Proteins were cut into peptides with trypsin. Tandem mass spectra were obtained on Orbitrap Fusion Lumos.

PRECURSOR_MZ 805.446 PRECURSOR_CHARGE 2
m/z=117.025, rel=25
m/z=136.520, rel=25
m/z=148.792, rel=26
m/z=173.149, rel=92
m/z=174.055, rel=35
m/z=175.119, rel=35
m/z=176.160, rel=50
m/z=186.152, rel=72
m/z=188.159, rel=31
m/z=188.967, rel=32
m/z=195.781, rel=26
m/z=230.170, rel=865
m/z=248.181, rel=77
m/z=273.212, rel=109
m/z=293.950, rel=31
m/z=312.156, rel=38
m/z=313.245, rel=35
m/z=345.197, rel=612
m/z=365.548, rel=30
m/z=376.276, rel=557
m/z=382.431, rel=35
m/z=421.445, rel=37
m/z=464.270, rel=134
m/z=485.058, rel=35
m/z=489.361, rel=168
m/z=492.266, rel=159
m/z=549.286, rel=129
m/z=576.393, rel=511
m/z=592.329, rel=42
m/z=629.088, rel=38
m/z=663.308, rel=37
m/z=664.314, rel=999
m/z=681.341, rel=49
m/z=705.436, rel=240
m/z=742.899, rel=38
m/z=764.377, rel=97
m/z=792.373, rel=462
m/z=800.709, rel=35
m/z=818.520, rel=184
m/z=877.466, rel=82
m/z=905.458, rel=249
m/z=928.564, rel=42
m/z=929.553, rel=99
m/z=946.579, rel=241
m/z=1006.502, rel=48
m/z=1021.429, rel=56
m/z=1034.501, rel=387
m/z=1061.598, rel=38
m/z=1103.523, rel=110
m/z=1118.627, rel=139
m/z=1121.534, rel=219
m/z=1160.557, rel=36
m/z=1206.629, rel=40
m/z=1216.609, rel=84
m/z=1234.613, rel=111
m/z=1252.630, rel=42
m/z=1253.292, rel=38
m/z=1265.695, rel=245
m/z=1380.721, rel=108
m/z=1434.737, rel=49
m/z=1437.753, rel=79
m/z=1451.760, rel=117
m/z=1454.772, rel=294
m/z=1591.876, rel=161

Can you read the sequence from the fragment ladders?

For precursor m/z 805.446 and charge 2+: neutral mass 1608.877 Da.

y-ion ladder, read starting at the C-terminus, from H2O plus a proton (19.018):
y1 376.276: +357.258 = K(+229.16)
y2 489.361: +113.085 = L/I
y3 576.393: +87.032 = S
y4 705.436: +129.043 = E
y5 818.520: +113.084 = L/I
y6 946.579: +128.059 = Q
y7 1061.598: +115.019 = D
y8 1118.627: +57.029 = G
y9 1265.695: +147.068 = F
Beyond the last y ion, up to the whole peptide (MH+): 344.19 = D with the terminal +229.16

b-ion ladder, read starting at the N-terminus, from a single proton (1.007):
b1 345.197: +344.190 = D with the terminal +229.16
b2 492.266: +147.069 = F
b3 549.286: +57.020 = G
b4 664.314: +115.028 = D
b5 792.373: +128.059 = Q
b6 905.458: +113.085 = L/I
b7 1034.501: +129.043 = E
b8 1121.534: +87.033 = S
b9 1234.613: +113.079 = L/I
From the last b ion up to MH+ less water: 357.26 = K(+229.16)

The sequence assigned to this spectrum is (+229.16)-DFGDQLESLK(+229.16), and its computed mass is 1608.876 Da. Note that the steps do not separate L from I.

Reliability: almost certain
Labelled peaks:
- cleaved tag, 230.170
- b1, 345.197
- y1, 376.276
- a2, 464.270
- y2, 489.361
- b2, 492.266
- b3, 549.286
- y3, 576.393
- b4, 664.314
- y4, 705.436
- a5, 764.377
- b5, 792.373
- y5, 818.520
- a6, 877.466
- b6, 905.458
- y6-H2O, 928.564
- y6-NH3, 929.553
- y6, 946.579
- a7, 1006.502
- b7, 1034.501
- y7, 1061.598
- b8-H2O, 1103.523
- y8, 1118.627
- b8, 1121.534
- a9, 1206.629
- b9-H2O, 1216.609
- b9, 1234.613
- y9, 1265.695